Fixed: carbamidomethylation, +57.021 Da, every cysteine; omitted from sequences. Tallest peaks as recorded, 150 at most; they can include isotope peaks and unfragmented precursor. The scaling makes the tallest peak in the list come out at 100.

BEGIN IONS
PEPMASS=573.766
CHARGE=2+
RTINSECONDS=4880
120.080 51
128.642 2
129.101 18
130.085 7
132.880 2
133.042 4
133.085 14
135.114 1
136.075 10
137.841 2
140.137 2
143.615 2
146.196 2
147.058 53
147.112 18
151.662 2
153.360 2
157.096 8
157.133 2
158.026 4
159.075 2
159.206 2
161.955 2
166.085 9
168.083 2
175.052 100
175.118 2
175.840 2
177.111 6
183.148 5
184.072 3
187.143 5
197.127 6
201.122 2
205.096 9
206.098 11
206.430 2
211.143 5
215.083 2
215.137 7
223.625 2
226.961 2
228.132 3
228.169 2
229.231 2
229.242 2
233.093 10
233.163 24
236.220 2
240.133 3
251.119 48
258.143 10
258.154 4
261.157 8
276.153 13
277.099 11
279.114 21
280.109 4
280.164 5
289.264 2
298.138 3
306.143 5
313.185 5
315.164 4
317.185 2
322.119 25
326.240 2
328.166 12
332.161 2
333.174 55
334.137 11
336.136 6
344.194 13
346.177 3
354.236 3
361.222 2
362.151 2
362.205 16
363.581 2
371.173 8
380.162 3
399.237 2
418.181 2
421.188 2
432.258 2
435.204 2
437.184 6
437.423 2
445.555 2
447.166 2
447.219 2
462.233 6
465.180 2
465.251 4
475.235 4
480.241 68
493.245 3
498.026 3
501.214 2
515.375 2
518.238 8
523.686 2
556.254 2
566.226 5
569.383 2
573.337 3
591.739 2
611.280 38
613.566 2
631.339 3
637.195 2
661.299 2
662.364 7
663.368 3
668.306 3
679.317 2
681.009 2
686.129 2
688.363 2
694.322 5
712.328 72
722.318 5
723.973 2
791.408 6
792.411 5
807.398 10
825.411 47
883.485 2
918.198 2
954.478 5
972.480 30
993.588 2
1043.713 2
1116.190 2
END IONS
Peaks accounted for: 120.08 F immonium, 129.10 y1-H2O, 130.09 y1-NH3, 147.06 a1, 147.11 y1, 175.05 b1, 187.14 LT-CO internal, 197.13 LT-H2O internal, 205.10 FG internal, 215.08 TM-H2O internal, 215.14 LT internal, 233.09 TM internal, 233.16 FL-CO internal, 251.12 MF-CO internal, 258.14 y2-H2O, 261.16 FL internal, 276.15 y2, 279.11 MF internal, 306.14 y5++, 315.16 y3-H2O, 322.12 b2, 328.17 LTM-H2O internal, 333.17 y3, 334.14 FGE internal, 336.14 MFG internal, 344.19 FLT-H2O internal, 346.18 LTM internal, 362.15 TMF-H2O internal, 362.21 FLT internal, 380.16 TMF internal, 435.20 b3, 437.18 TMFG internal, 462.23 y4-H2O, 480.24 y4, 493.25 FLTM internal, 518.24 b4-H2O, 611.28 y5, 694.32 y6-H2O, 712.33 y6, 807.40 y7-H2O, 825.41 y7, 972.48 y8
Candidate: (carb)-MFLTMFGEK, probability 90%
PTMs: carbamylation on the N-terminus
Theoretical neutral mass: 1145.5249 Da
Matched intensity: 74%

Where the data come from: Organism: Homo sapiens. Sample conditions: clinical group: histologically normal; time: adult; material: monocytes; extract: basic reversed-phase peptide fractionation; method: basic reversed-phase fractionation, LTQ Orbitrap Elite; fraction: 06. Fragmentation technique: HCD.